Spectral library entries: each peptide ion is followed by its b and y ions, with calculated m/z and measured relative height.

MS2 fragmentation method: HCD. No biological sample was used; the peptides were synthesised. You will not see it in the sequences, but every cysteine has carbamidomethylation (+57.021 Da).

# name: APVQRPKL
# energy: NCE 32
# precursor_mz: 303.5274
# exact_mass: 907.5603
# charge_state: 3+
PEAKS
132.102 / 11% "y(1)";
169.097 / 4% "b(2)";
257.179 / 1% "y(4)^2";
260.197 / 8% "y(2)";
321.208 / 4% "y(5)^2";
325.193 / 3% "b(6)^2";
357.250 / 18% "y(3)";
370.742 / 12% "y(6)^2";
419.269 / 2% "y(7)^2";
513.351 / 24% "y(4)";
641.409 / 100% "y(5)";
740.478 / 64% "y(6)"
//

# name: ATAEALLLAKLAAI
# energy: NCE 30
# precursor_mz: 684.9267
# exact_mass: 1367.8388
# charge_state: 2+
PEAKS
132.102 / 70% "y(1)";
173.092 / 44% "b(2)";
203.139 / 100% "y(2)";
373.172 / 45% "b(4)";
444.209 / 44% "b(5)";
515.355 / 38% "y(5)";
557.293 / 58% "b(6)";
586.392 / 76% "y(6)";
670.377 / 35% "b(7)";
699.476 / 41% "y(7)";
783.461 / 19% "b(8)";
812.560 / 39% "y(8)";
925.644 / 19% "y(9)"
//

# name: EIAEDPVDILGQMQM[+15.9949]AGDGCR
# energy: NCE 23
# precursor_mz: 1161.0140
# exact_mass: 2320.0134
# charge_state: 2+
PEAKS
175.119 / 9% "y(1)";
243.134 / 3% "b(2)";
314.171 / 3% "b(3)";
392.171 / 22% "y(3)";
443.214 / 7% "b(4)";
507.198 / 8% "y(4)";
558.241 / 25% "b(5)";
564.219 / 27% "y(5)";
635.257 / 26% "y(6)";
754.362 / 27% "b(7)";
782.292 / 23% "y(7)";
869.389 / 17% "b(8)";
882.397 / 77% "y(16)^2";
910.351 / 27% "y(8)";
939.911 / 24% "y(17)^2";
982.473 / 50% "b(9)";
1004.432 / 14% "y(18)^2";
1039.951 / 41% "y(19)^2";
1041.391 / 44% "y(9)";
1095.557 / 44% "b(10)";
1169.450 / 17% "y(10)";
1226.471 / 100% "y(11)";
1280.637 / 15% "b(12)";
1339.555 / 47% "y(12)";
1411.677 / 10% "b(13)";
1452.639 / 10% "y(13)";
1567.666 / 16% "y(14)";
1763.787 / 3% "y(16)"
//

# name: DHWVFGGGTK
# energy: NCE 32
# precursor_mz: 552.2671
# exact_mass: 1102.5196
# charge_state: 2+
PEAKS
147.113 / 6% "y(1)";
248.160 / 3% "y(2)";
253.093 / 100% "b(2)";
305.182 / 3% "y(3)";
362.203 / 5% "y(4)";
371.669 / 1% "b(6)^2";
419.225 / 15% "y(5)";
439.172 / 28% "b(3)";
479.214 / 1% "b(9)^2";
494.754 / 15% "y(9)^2";
538.241 / 6% "b(4)";
566.293 / 32% "y(6)";
665.362 / 36% "y(7)";
685.309 / 2% "b(5)";
742.331 / 1% "b(6)";
799.352 / 1% "b(7)";
851.441 / 50% "y(8)";
856.374 / 1% "b(8)";
957.421 / 1% "b(9)"
//

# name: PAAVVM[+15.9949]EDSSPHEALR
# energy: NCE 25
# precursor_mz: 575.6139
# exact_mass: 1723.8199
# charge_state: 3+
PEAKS
169.097 / 65% "b(2)";
175.119 / 26% "y(1)";
240.134 / 52% "b(3)";
339.203 / 35% "b(4)";
361.701 / 23% "y(6)^2";
405.217 / 10% "y(7)^2";
448.733 / 25% "y(8)^2";
506.246 / 12% "y(9)^2";
570.768 / 62% "y(10)^2";
644.285 / 43% "y(11)^2";
693.820 / 72% "y(12)^2";
722.394 / 23% "y(6)";
743.354 / 52% "y(13)^2";
778.872 / 94% "y(14)^2";
814.391 / 100% "y(15)^2"
//

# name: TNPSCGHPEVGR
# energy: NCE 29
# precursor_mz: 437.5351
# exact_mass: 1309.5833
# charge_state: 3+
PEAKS
175.119 / 1% "y(1)";
216.098 / 18% "b(2)";
232.140 / 2% "y(2)";
279.156 / 8% "y(5)^2";
331.209 / 3% "y(3)";
347.685 / 1% "y(6)^2";
376.196 / 2% "y(7)^2";
456.211 / 12% "y(8)^2";
460.251 / 2% "y(4)";
499.727 / 25% "y(9)^2";
548.254 / 100% "y(10)^2";
557.304 / 24% "y(5)";
605.275 / 2% "y(11)^2";
694.363 / 3% "y(6)";
751.385 / 5% "y(7)";
911.415 / 3% "y(8)";
998.447 / 2% "y(9)"
//

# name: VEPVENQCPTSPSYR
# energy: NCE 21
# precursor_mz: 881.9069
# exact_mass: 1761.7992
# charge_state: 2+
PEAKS
175.119 / 1% "y(1)";
229.118 / 2% "b(2)";
326.171 / 2% "b(3)";
338.182 / 1% "y(2)";
425.239 / 2% "b(4)";
522.267 / 10% "y(4)";
554.282 / 2% "b(5)";
605.269 / 1% "y(10)^2";
609.299 / 2% "y(5)";
668.325 / 1% "b(6)";
669.791 / 1% "y(11)^2";
710.347 / 1% "y(6)";
719.325 / 1% "y(12)^2";
767.851 / 100% "y(13)^2";
796.384 / 3% "b(7)";
807.400 / 11% "y(7)";
832.373 / 2% "y(14)^2";
956.414 / 5% "b(8)";
967.430 / 6% "y(8)";
1053.467 / 1% "b(9)";
1095.489 / 2% "y(9)";
1154.515 / 1% "b(10)";
1209.532 / 4% "y(10)";
1241.547 / 3% "b(11)";
1338.574 / 4% "y(11)";
1338.599 / 4% "b(12)";
1425.631 / 1% "b(13)";
1437.643 / 1% "y(12)";
1534.695 / 3% "y(13)";
1588.695 / 1% "b(14)"
//

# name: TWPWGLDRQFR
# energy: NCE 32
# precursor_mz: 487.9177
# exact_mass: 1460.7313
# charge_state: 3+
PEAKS
175.119 / 4% "y(1)";
288.134 / 8% "b(2)";
303.677 / 4% "y(4)^2";
322.187 / 1% "y(2)";
446.243 / 9% "y(7)^2";
450.246 / 2% "y(3)";
539.283 / 18% "y(8)^2";
570.783 / 1% "b(9)^2";
587.809 / 100% "y(9)^2";
606.347 / 3% "y(4)";
680.849 / 1% "y(10)^2";
891.480 / 1% "y(7)"
//

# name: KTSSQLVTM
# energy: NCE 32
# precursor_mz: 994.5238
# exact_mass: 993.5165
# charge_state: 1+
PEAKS
230.150 / 5% "b(2)";
251.106 / 7% "y(2)";
317.182 / 5% "b(3)";
532.273 / 31% "b(5)";
645.357 / 73% "b(6)";
744.425 / 100% "b(7)";
845.473 / 29% "b(8)"
//

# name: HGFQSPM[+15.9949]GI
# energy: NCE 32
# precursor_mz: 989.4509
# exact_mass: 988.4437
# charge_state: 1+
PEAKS
195.088 / 50% "b(2)";
342.156 / 48% "b(3)";
433.212 / 57% "y(4)";
470.215 / 58% "b(4)";
520.244 / 22% "y(5)";
557.247 / 100% "b(5)"
//